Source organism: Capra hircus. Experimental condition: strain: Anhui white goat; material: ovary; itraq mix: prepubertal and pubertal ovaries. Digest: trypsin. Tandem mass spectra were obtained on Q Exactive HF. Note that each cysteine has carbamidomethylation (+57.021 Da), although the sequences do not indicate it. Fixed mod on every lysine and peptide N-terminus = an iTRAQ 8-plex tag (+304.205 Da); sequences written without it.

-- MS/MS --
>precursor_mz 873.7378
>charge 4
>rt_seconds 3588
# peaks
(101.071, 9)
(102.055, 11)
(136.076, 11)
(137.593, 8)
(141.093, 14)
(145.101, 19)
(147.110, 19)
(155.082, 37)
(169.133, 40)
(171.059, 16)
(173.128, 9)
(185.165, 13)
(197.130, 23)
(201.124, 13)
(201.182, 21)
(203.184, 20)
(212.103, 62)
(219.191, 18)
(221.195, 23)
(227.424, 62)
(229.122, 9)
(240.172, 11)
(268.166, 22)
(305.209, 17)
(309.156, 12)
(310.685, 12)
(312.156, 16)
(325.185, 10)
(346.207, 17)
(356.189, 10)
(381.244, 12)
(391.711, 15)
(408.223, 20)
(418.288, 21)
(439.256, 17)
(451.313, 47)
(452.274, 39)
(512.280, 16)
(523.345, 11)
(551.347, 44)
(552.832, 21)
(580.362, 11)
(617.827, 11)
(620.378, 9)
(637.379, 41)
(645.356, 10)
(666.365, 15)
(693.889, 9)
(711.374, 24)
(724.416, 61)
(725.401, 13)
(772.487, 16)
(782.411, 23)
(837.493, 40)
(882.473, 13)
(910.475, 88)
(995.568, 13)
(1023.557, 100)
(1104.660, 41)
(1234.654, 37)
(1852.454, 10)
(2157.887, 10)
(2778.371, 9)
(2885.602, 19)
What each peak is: 451.313: y1+, 580.362: y2+, 637.379: y3+, 724.416: y4+, 837.493: y5+, 1104.660: y8+, 552.832: y8++, 452.274: b1+, 551.347: b2+, 711.374: b3+, 782.411: b4+, 910.475: b5+, 1023.557: b6+, 1234.654: b8+, 310.685: y3-NH3++, 523.345: a2+, 882.473: a5+, 995.568: a6+, 155.082: PG internal, 169.133: PV-CO internal, 173.128: SI-CO internal, 197.130: PV internal, 201.124: SI internal, 212.103: PN internal, 268.166: PGI internal, 309.156: PNP internal, 325.185: LPN internal, 408.223: PNPV internal, 439.256: PVLE internal, 101.071: imm. Q, 102.055: imm. E
Putative IDs:
* FVCAQLPNPVLESISVIDTPGILSGEK, near certain, 99%
Mods: only the fixed ones | Molecular formula: C143[13C]14H259N37[15N]2O47S | Error: +0.4 ppm | Explained intensity: 65% | Bonds covered: 13 of 26 | Source protein: EH domain containing 3 (EHD3, A0A452F1T8) | Organism: Capra hircus